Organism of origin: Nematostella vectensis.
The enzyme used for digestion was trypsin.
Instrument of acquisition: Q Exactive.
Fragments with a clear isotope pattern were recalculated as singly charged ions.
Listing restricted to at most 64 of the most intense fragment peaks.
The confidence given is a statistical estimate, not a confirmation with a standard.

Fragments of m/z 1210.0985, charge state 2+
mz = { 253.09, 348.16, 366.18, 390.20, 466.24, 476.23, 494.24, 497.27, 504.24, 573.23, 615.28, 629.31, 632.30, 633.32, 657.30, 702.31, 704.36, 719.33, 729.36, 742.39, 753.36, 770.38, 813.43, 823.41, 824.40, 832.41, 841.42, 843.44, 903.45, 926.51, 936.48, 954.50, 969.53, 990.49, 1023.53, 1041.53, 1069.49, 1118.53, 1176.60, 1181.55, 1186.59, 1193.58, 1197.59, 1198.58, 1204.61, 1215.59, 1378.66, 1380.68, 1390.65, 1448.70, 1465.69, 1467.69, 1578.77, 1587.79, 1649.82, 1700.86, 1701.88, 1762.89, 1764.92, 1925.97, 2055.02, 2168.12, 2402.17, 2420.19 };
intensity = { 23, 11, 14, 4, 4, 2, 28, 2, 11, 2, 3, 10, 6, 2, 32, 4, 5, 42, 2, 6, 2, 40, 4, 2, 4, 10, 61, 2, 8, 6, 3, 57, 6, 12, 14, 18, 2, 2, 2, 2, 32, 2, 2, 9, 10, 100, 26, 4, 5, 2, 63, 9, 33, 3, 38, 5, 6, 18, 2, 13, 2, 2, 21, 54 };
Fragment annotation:
390.20,y3 +NEK
504.24,y4 +N
632.30,y5 +Q
719.33,y6 +S
832.41,y7 +I
903.45,y8 +A
990.49,y9 +S
1118.53,y10 +Q
1215.59,y11 +P
1378.66,y12 +Y
1465.69,y13 +S
1578.77,y14 +I
1649.82,y15 +A
1762.89,y16 +L
1925.97,y17 +Y
253.09,b2 +HD
366.18,b3 +L
494.24,b4 +Q
657.30,b5 +Y
770.38,b6 +L
841.42,b7 +A
954.50,b8 +I
1041.53,b9 +S
1204.61,b10 +Y
1587.79,b14
1700.86,b15 +I
615.28,y5-17
702.31,y6-17
1197.59,y11-18
1198.58,y11-17
348.16,b3-18
476.23,b4-18
753.36,b6-17
823.41,b7-18
1023.53,b9-18
1186.59,b10-18
466.24,a4
629.31,a5
813.43,a7
926.51,a8
1176.60,a10
497.27,int. PQSAI
1701.88,b15 iso1
Call: HDLQYLAISYPQSAISQNNEK (0.99)
Mods: none | Error: +0.4 ppm | Matched intensity: 85% | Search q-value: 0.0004 | Source protein: Protein DD3-3 (NEMVEDRAFT_v1g100529, A7S197) | Species: Nematostella vectensis | Order not fixed by the main ion series: H1-D2, N19-K21